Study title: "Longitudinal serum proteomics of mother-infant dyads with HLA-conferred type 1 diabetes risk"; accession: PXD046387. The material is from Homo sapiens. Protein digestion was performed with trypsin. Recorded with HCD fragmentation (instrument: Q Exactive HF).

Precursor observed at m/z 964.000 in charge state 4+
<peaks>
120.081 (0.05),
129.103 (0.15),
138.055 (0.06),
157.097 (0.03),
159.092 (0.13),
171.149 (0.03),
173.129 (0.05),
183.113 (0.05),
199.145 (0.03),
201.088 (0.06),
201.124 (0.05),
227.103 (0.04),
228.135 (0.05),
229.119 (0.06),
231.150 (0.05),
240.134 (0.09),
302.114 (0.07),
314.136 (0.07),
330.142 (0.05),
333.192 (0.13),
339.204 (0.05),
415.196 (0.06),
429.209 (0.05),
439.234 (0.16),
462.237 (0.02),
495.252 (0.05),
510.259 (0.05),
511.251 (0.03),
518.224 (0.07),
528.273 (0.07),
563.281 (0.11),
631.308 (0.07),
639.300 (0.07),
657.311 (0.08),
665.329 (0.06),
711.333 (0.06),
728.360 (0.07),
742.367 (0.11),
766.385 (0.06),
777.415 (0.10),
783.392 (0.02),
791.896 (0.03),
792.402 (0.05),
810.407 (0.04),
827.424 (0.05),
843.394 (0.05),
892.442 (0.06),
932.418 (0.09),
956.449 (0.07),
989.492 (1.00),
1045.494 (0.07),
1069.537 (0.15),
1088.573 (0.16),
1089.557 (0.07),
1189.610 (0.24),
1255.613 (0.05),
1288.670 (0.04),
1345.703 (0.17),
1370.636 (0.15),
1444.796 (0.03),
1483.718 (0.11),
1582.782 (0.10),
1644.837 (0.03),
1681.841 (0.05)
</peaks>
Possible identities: {"KYFPETW[+3.9949]IWDLVVVNSAGVAEVGVTVPDTITEWK": "90%"}
Mods: oxidation to kynurenine on W7
Chemical formula: C181H270N40O53
Calculated mass: 3851.9662 Da
Bonds covered: 21 of 33
From protein: Alpha-2-macroglobulin (A2M, P01023)
Order not shown by the fragments: K1-F3, P4-E5, V14-V19, A20-V22, T29-I30, W33-K34
Fragment annotation:
120.08: imm. F
129.10: y1-H2O
157.10: int GV
159.09: imm. W
171.15: int VV-CO
173.13: int VT-CO
183.11: int VT-H2O
199.15: int VV
201.09: int AE
201.12: int VT
227.10: int PE
228.14: int AGV
229.12: int DL
302.11: int WD
314.14: int PDT
330.14: int NSAG
333.19: y2
415.20: int IWD
439.23: b3
462.24: y3
495.25: y8^2
518.22: int PETW[+3.9949]
563.28: y4
631.31: int PETW[+3.9949]I
657.31: int PDTITE
665.33: b5
742.37: b11^2
766.39: b6
777.42: y6
783.39: b12-NH3^2
791.90: b12^2
792.40: b12^2 M+1
892.44: y7
956.45: b7
989.49: y8
1069.54: b8
1088.57: y9
1189.61: y10
1255.61: b9
1288.67: y11
1345.70: y12
1370.64: b10
1483.72: b11
1582.78: b12
1644.84: y15
1681.84: b13